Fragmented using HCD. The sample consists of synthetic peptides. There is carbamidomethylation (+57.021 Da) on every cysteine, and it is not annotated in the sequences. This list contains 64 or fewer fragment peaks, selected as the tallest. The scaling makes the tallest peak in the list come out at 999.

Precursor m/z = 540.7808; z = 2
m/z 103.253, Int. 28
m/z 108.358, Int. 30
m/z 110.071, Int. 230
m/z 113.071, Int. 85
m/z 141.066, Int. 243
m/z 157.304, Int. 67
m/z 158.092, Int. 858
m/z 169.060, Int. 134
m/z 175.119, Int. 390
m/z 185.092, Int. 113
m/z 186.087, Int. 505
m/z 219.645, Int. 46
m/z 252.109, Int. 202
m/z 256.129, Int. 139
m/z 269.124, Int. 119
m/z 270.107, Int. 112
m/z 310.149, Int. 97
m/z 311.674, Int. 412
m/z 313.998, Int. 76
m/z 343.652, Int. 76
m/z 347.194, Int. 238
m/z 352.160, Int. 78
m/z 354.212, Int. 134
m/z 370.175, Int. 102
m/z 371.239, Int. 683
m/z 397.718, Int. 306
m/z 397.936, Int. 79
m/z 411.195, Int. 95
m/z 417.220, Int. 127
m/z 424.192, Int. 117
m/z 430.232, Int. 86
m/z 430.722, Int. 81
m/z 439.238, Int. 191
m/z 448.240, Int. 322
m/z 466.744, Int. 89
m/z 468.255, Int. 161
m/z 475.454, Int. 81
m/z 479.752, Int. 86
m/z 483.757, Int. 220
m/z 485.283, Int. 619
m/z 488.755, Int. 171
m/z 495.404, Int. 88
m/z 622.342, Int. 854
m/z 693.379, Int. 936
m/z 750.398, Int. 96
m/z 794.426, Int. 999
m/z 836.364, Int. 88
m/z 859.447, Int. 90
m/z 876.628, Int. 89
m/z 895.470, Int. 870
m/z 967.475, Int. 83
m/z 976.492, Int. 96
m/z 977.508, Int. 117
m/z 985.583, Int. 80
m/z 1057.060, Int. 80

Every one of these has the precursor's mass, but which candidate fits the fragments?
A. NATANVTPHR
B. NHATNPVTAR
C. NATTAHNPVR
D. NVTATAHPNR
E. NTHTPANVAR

C, peptide NATTAHNPVR. How many b and y ions does each candidate match? 7 for A, 4 for B, 13 for C, 2 for D and 2 for E.

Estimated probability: 99%
Annotated peaks: 175.119: y1+; 371.239: y3+; 485.283: y4+; 622.342: y5+; 311.674: y5++; 693.379: y6+; 347.194: y6++; 794.426: y7+; 397.718: y7++; 895.470: y8+; 448.240: y8++; 483.757: y9++; 186.087: b2+; 354.212: y3-NH3+; 468.255: y4-NH3+; 439.238: y8-H2O++; 169.060: b2-NH3+; 269.124: b3-H2O+; 270.107: b3-NH3+; 370.175: b4-H2O+; 158.092: a2+; 252.109: int(HN); 310.149: int(TAH); 424.192: int(TAHN); 110.071: immonium H